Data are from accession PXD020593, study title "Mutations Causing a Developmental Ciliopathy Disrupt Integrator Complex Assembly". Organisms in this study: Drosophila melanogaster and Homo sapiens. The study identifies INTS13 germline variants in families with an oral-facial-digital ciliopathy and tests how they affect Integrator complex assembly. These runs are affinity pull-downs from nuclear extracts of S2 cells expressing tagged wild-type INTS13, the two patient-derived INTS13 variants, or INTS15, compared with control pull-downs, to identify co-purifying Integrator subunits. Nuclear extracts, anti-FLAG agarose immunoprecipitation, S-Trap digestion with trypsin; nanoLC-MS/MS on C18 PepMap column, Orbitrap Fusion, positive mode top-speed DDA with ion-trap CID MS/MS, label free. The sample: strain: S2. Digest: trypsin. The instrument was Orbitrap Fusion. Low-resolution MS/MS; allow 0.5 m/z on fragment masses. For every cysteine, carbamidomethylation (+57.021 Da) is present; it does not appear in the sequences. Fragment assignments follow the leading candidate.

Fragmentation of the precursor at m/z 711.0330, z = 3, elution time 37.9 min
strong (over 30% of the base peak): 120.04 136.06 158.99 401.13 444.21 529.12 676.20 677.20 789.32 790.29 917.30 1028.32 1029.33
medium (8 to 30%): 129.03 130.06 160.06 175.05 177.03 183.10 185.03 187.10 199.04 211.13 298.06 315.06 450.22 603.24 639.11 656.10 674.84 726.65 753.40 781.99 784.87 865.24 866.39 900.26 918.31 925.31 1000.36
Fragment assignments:
175.05,y1 +R
401.13,y3 +PE
529.12,y4 +Q
676.20,y5 +F
789.32,y6 +I
917.30,y7 +Q
865.24,b8
1028.32,b9 +Y
900.26,y7-NH3
183.10,a2
211.13,b2 or b4²⁺
1000.36,y16-H2O²⁺ or a9
120.04,F immonium
136.06,Y immonium
158.99,W immonium
677.20,y5 isotope
790.29,y6 isotope
866.39,b8 isotope
918.31,y7 isotope
Proposed peptides:
- LPPLTN(deam)DLYWQIFQPER	85%
Modifications: deamidation on N6
Molecular formula: C101H147N23O28
Theoretical neutral mass: 2130.0786 Da
Error: -0.7 ppm
Explained intensity: 64%
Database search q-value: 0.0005
Protein: Uncharacterized protein, isoform D (Dmel\CG31974, M9PDQ9)
Location: 66-82
Protein's organism: Drosophila melanogaster
Residues the ladder does not order: L1-L8, P15-E16